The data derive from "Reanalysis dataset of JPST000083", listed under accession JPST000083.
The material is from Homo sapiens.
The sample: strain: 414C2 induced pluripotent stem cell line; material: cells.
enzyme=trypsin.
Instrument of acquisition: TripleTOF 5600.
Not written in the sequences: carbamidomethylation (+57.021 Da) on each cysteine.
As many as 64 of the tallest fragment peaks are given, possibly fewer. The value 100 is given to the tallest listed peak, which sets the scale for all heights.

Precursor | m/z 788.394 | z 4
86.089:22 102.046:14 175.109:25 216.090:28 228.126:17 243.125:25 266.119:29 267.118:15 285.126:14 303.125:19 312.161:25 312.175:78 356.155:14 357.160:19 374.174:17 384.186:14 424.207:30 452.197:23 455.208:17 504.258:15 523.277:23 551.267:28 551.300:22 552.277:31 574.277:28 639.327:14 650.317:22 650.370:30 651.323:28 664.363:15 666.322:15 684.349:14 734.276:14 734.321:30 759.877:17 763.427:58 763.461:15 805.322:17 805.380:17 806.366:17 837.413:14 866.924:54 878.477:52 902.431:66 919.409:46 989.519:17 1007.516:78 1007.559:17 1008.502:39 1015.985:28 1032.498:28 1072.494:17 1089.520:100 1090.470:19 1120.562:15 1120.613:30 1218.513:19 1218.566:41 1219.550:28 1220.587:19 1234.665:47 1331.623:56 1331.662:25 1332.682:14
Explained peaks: {"312.175": "y2", "574.277": "y4", "1218.513": "y10", "1331.623": "y11", "666.322": "y11++", "866.924": "y15++", "902.431": "y16++", "1015.985": "y18++", "452.197": "b4", "551.267": "b5", "763.427": "b7", "504.258": "b9++", "1120.562": "b10", "424.207": "a4", "523.277": "a5"}
Possible sequences: {"AGHWVVLDELNLASQSVLEGLNACFDHR": "90%"}
Calculated monoisotopic mass: 3149.5353 Da; Explained intensity: 30%; Bonds covered: 11 of 27; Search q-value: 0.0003; Protein match: Midasin (MDN1, Q9NU22); Protein positions: 1816-1843; Protein's organism: Homo sapiens; Stretches of unproven order: A1-W4, V6-L7, D8-E9, N11-L12, S14-V17, E19-C24, F25-D26, H27-R28